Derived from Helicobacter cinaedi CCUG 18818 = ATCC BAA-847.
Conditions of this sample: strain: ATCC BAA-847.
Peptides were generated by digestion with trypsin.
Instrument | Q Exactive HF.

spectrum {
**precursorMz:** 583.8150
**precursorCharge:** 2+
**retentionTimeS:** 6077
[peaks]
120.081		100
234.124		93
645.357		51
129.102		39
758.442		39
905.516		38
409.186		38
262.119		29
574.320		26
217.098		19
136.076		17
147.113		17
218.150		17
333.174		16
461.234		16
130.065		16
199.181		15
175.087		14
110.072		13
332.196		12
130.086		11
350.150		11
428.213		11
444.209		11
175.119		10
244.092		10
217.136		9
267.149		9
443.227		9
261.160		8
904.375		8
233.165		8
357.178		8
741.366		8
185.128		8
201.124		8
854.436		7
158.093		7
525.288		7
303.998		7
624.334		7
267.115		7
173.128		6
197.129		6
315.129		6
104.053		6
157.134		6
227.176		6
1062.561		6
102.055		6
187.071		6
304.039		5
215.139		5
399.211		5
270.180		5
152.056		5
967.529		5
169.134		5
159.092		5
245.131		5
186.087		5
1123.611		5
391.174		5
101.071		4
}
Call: NFFIALQDAK
Reliability: 99%
Elemental formula: C55H83N13O15; Monoisotopic mass: 1165.6132 Da; Share of listed intensity explained: 70%; Bond coverage: 8 of 9; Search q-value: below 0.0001
Ions assigned:
F immonium: 120.081
a2: 234.124
y6: 645.357
y1-18: 129.102
y7: 758.442
y8: 905.516
b3: 409.186
b2: 262.119
y5: 574.320
y1: 147.113
y2: 218.150
y3: 333.174
y4: 461.234
FIA internal: 332.196
y1-17: 130.086
ALQD internal: 428.213
y4-17: 444.209
QD internal: 244.092
y4-18: 443.227
FI internal: 261.160
FI-28 internal: 233.165
LQD internal: 357.178
IA internal: 185.128
y2-17: 201.124
QDA internal: 315.129
IA-28 internal: 157.134
DA internal: 187.071
b3-18: 391.174
Q immonium: 101.071